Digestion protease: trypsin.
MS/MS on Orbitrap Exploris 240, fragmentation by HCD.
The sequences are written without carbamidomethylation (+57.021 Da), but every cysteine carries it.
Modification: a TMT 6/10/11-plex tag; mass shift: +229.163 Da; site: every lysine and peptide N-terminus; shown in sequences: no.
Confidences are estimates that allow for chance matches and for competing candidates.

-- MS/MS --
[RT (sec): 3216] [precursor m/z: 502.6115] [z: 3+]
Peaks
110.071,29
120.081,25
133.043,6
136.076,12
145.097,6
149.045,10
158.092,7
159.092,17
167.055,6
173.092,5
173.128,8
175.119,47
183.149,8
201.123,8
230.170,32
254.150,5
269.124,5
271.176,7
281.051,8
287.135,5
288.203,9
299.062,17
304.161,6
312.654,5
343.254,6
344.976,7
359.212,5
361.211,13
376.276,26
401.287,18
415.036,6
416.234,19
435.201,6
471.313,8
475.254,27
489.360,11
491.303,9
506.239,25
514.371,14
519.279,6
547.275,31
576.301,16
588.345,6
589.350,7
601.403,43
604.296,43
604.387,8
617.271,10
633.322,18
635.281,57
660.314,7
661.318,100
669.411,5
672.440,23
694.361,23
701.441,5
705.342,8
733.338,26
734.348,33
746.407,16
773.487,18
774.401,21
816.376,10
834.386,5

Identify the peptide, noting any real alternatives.
MNEETASLLLR (prob. 99%)

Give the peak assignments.
158.092 [y1-NH3], 175.119 [y1], 230.170 [whole tag], 271.176 [y2-NH3], 288.203 [y2], 361.211 [b1], 401.287 [y3], 475.254 [b2], 514.371 [y4], 576.301 [a3], 601.403 [y5], 604.296 [b3], 672.440 [y6], 705.342 [a4], 733.338 [b4], 773.487 [y7], 816.376 [b5-H2O], 834.386 [b5]
Another precursor seems to contribute: EGMNIVEAMER, 3+, precursor 503.25. Ions: 304.161 [y2], 416.234 [b2], 435.201 [y3], 506.239 [y4], 547.275 [b3], 635.281 [y5], 661.318 [b4], 734.348 [y6], 774.401 [b5]